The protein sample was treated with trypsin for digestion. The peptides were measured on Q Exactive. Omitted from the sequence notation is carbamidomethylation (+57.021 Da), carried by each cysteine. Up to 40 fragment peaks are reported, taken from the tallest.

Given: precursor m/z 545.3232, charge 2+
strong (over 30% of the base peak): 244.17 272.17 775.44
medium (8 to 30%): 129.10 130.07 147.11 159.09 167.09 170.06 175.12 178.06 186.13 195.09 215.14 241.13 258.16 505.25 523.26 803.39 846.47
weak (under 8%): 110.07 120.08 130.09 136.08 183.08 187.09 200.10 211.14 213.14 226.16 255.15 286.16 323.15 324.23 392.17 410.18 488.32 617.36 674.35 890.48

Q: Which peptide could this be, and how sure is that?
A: GHQSIPLIPK
Est. probability: 0.99

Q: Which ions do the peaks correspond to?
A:
| m/z | ion |
|---|---|
| 110.07 | imm. H |
| 129.10 | y1-18 |
| 130.09 | y1-17 |
| 147.11 | y1 |
| 167.09 | a2 |
| 195.09 | b2 |
| 226.16 | y2-18 |
| 244.17 | y2 |
| 323.15 | b3 |
| 324.23 | int(IPL) |
| 392.17 | b4-18 |
| 410.18 | b4 |
| 505.25 | b5-18 |
| 523.26 | b5 |

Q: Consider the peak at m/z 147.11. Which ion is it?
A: The annotation at m/z 147.11 is y1, which stands for the last residue (K), charge 1+.

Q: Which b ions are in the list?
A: b2, b3, b4 and b5.

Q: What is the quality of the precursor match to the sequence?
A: Against the calculated m/z of 545.3244, the error is -2.2 ppm.

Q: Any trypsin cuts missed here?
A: Missed cleavages: none.